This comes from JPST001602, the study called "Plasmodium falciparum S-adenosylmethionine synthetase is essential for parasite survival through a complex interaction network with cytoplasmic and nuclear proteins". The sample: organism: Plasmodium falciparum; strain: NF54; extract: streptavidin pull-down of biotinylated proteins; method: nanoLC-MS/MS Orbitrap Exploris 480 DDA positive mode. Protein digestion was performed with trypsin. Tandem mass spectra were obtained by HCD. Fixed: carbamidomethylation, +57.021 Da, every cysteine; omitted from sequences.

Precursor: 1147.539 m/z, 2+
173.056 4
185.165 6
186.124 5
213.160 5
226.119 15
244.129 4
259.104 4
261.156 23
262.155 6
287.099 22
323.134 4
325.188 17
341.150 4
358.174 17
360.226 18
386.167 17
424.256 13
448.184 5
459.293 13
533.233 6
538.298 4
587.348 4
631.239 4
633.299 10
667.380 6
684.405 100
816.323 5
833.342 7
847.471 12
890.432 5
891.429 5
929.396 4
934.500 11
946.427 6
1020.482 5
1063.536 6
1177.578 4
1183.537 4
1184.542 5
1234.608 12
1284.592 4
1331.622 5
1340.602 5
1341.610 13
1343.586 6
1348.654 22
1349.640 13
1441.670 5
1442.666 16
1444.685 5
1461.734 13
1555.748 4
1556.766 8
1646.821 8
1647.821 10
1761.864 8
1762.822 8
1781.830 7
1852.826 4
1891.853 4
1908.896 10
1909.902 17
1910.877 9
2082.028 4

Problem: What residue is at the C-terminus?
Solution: Lysine (K)

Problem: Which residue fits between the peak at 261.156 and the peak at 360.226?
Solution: The spacing comes out at 99.070. That corresponds to valine (V), residue mass 99.068.

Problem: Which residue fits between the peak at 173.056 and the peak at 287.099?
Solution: The residue matching the gap of 114.043 is asparagine (N), residue mass 114.043.

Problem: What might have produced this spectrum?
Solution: GDNVFDGQINGNESYPQVVNK
How sure: 99%

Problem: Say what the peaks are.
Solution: b2 (173.056), int PQ (226.119), y2-17 (244.129), a3 (259.104), y2 (261.156), b3 (287.099), int PQV (325.188), a4 (358.174), y3 (360.226), b4 (386.167), int PQVV (424.256), int FDGQ (448.184), y4 (459.293), b5 (533.233), int PQVVN (538.298), y5 (587.348), b6-17 (631.239), y6-17 (667.380), y6 (684.405), b8-17 (816.323), b8 (833.342), y7 (847.471), b9-17 (929.396), y8 (934.500), b9 (946.427), y9 (1063.536), y10 (1177.578), y11 (1234.608), y12-17 (1331.622), y12 (1348.654), y13 (1461.734), y15 (1646.821), y15 13C (1647.821), y16 (1761.864), y17 (1908.896), y17 13C (1909.902)

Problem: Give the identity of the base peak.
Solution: The m/z 684.405 peak is y6, meaning the last 6 residues (PQVVNK), charge 1+.